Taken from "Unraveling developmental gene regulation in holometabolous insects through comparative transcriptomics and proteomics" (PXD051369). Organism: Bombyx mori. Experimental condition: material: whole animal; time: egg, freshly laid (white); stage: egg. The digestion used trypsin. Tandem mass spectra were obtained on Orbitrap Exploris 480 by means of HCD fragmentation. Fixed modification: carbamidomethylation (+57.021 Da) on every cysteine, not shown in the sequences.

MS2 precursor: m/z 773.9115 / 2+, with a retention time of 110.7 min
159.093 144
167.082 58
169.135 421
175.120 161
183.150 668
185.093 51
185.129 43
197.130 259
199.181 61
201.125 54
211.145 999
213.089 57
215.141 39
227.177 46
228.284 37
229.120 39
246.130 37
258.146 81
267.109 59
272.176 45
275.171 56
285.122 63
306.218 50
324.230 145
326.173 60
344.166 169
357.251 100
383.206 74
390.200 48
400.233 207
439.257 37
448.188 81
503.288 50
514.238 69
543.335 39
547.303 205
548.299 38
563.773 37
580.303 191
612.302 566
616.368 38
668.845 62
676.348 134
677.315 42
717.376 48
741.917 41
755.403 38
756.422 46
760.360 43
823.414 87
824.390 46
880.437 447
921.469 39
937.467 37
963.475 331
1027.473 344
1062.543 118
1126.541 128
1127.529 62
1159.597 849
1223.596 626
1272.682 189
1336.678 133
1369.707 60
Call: LPLPVM(ox)GFEFPQR, probability 99%
PTMs: oxidation on M6
Monoisotopic mass: 1545.8014 Da
Precursor mass error: +4.6 ppm
Explained intensity: 81%
From protein: FYVE-type domain-containing protein (A0A8R2LUL6)
Taxon: Bombyx mori
Measured neutral mass: 1545.808 Da
Order not shown by the fragments: P11-Q12
Identified fragments: 175.12 is y1 | 400.23 is y3 | 547.30 is y4 | 676.35 is y5 | 823.41 is y6 | 880.44 is y7 | 1027.47 is y8 | 514.24 is y8++ | 1126.54 is y9 | 563.77 is y9++ | 1223.60 is y10 | 612.30 is y10++ | 1336.68 is y11 | 668.85 is y11++ | 717.38 is y12++ | 211.15 is b2 | 324.23 is b3 | 383.21 is y3-NH3 | 963.48 is y8-CH4SO | 1062.54 is y9-CH4SO | 1159.60 is y10-CH4SO | 580.30 is y10-CH4SO++ | 1272.68 is y11-CH4SO | 306.22 is b3-H2O | 183.15 is a2 | 741.92 is precursor-CH4SO++ | 169.14 is int(PV-CO) | 197.13 is int(PV) | 344.17 is int(PVM(ox))
Probable co-eluting peptide: LWHEGHKDIVEDYFPSEFQLILDQK, 4+, precursor 772.39. Ions: 275.17 is y2 | 390.20 is y3 | 503.29 is y4 | 616.37 is y5 | 760.36 is b6